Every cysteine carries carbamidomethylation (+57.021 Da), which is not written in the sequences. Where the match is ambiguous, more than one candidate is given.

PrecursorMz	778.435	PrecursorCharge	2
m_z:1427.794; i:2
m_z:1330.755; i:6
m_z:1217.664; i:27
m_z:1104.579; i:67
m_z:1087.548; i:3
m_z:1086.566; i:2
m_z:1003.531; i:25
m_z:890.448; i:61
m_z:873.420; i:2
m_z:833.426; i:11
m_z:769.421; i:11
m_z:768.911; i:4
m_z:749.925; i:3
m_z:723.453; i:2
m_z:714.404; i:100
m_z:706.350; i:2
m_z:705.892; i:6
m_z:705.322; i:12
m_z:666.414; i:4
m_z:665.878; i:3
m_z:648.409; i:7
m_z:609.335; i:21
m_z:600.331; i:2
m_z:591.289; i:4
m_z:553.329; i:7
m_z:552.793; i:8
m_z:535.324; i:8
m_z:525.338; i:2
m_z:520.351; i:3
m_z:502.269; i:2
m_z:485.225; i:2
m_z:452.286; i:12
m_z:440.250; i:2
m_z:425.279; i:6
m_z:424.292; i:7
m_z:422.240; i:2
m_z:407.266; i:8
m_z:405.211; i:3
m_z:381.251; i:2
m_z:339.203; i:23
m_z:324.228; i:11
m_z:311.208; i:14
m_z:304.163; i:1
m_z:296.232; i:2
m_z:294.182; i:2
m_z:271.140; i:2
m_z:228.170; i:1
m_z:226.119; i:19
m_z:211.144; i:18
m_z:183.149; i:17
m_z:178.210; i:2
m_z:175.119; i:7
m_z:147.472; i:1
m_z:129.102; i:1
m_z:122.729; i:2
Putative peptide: GAPIITLGKNWTER
Est. probability: 99%
Competing matches: nothing close
Mods: none
Molecular formula: C70H114N20O20
Monoisotopic mass: 1554.8518 Da
Share of listed intensity explained: 91%
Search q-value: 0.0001
Measured neutral mass: 1554.855 Da
Annotated peaks:
175.119  y1
183.149  int(PI-CO)
211.144  int(PI)
226.119  b3
304.163  y2
311.208  a4
324.228  int(PII)
339.203  b4
405.211  y3
424.292  a5
425.279  int(PIIT)
452.286  b5
502.269  y8 2+
525.338  a6
535.324  b6-H2O
552.793  y9 2+
553.329  b6
591.289  y4
600.331  y10-H2O 2+
609.335  y10 2+
648.409  b7-H2O
665.878  y11 2+
666.414  b7
705.892  y12-NH3 2+
714.404  y12 2+
749.925  y13 2+
769.421  precursor-H2O 2+
833.426  y6
873.420  y7-NH3
890.448  y7
1003.531  y8
1086.566  y9-H2O
1087.548  y9-NH3
1104.579  y9
1217.664  y10
1330.755  y11
1427.794  y12

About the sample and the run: Tandem mass spectra were obtained on Orbitrap Fusion ETD by means of HCD fragmentation. These are synthetic peptides, not a digest.